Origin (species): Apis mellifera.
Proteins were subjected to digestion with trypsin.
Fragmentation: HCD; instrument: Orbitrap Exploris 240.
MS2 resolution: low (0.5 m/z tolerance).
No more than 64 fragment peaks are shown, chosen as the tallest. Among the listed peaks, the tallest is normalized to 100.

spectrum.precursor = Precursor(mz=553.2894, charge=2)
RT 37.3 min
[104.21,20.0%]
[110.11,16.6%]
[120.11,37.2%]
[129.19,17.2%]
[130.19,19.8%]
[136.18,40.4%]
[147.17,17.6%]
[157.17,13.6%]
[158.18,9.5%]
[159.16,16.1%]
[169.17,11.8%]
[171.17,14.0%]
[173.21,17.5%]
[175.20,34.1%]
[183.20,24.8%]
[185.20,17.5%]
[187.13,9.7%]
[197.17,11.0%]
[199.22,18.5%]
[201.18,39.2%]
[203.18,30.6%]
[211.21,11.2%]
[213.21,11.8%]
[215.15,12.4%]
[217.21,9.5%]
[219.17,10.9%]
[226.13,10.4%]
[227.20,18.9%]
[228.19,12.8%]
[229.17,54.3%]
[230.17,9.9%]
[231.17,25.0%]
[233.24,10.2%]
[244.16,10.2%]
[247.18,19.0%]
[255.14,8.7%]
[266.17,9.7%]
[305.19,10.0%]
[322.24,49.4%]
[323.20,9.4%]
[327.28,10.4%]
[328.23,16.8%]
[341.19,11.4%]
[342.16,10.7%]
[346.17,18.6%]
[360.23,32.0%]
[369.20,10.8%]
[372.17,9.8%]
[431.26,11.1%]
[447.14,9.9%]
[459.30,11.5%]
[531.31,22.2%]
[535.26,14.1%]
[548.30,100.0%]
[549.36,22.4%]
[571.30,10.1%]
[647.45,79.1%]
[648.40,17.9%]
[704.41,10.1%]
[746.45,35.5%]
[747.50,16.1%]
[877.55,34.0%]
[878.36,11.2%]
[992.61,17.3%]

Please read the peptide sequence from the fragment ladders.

The uncharged mass of the precursor at m/z 553.2894 (2+) is 1104.564 Da.

y series, C-terminal residue first, counted from water plus a proton (19.018):
y1 175.20: +156.18 = R
y2 322.24: +147.04 = F
y4 548.30: +226.06 = possibly E + P, or L/I + L/I (order not shown)
y5 647.45: +99.15 = V
y6 746.45: +99.00 = V
y7 877.55: +131.10 = M
y8 992.61: +115.06 = D
MH+ - last y ion: 112.96 = L/I

b series, N-terminal residue first, counted from a proton (1.007):
b2 229.17: +228.16 = possibly D + L/I, or E + V, or M + P, or N + N (order not shown)
b3 360.23: +131.06 = M
b4 459.30: +99.07 = V

What the steps support is LDMVV(226.06 Da)FR; they leave the rest open. L stands for leucine or isoleucine, which have the same mass.

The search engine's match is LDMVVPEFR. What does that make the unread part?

PE accounts for the 226.06 gap (calc. 226.095).
The peptide's calculated mass is 1104.564 Da.

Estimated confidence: confident, 99%
Peak identities: y4 = 548.30, y5 = 647.45, b2 = 229.17, y2 = 322.24, a2 = 201.18, immonium F = 120.11, y6 = 746.45, y1 = 175.20, y7 = 877.55, b3 = 360.23, y4+i = 549.36, y4-NH3 = 531.31, immonium M = 104.21, y5+i = 648.40, y8 = 992.61, y6+i = 747.50, y1-H2O = 157.17, b4 = 459.30, b2-H2O = 211.21, y7+i = 878.36, y2-NH3 = 305.19